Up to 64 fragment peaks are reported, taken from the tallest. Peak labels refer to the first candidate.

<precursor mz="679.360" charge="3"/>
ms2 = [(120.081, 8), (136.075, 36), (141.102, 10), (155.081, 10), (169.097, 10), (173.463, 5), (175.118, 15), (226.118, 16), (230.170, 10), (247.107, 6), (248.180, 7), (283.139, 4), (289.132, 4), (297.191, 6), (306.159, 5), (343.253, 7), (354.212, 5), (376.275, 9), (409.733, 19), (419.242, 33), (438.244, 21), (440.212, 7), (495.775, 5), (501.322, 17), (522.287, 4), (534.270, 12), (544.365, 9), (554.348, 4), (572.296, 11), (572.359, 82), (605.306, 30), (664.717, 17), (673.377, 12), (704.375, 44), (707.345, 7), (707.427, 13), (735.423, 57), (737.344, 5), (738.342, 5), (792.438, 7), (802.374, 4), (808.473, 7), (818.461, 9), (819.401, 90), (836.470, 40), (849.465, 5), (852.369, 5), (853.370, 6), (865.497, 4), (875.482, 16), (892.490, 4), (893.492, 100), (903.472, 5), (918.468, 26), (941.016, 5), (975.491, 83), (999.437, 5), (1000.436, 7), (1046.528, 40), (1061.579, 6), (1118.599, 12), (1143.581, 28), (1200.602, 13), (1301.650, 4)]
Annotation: 175.12 -> y1, 306.16 -> y2, 419.24 -> y3, 534.27 -> y4, 605.31 -> y5, 704.38 -> y6, 819.40 -> y7, 918.47 -> y8, 975.49 -> y9, 1046.53 -> y10, 1143.58 -> y11, 572.30 -> y11++, 1200.60 -> y12, 1301.65 -> y13, 343.25 -> b1, 501.32 -> b3, 572.36 -> b4, 735.42 -> b5, 836.47 -> b6, 893.49 -> b7, 1061.58 -> b9, 1118.60 -> b10, 289.13 -> y2-NH3, 802.37 -> y7-NH3, 554.35 -> b4-H2O, 818.46 -> b6-H2O, 875.48 -> b7-H2O, 544.37 -> a4, 707.43 -> a5, 808.47 -> a6, 865.50 -> a7, 141.10 -> int PA-CO, 155.08 -> int GP, 169.10 -> int PA, 226.12 -> int GPA, 283.14 -> int GPAG, 440.21 -> int PAGVD, 136.08 -> immonium Y, 230.17 -> whole tag
Top hit: [TMT6plex]-IGTAYTGPAGVDVADLMR - 99%
Modified residues: a TMT 6/10/11-plex tag on the N-terminus
Molecular formula: C86[13C]4H147N22[15N]O28S
Intensity explained: 83%
Source protein: Mitochondrial import receptor subunit TOM20 (CTHT_0034620, G0S6E4)
Residues: 157-174

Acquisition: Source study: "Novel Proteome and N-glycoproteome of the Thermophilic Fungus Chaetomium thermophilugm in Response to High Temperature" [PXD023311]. The sample was taken from Thermochaetoides thermophila. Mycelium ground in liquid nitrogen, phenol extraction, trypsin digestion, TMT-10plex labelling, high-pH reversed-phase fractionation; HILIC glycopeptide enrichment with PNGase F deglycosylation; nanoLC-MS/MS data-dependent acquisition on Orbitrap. Conditions of this sample: strain: CGMCC 3.17990; material: mycelium; medium: CCM medium; time: 3 days growth; temperature: 30, 50 and 55 °C mixed in one TMT set; fraction: 9. Proteolysis was carried out with trypsin. Acquisition: HCD on Q Exactive Plus.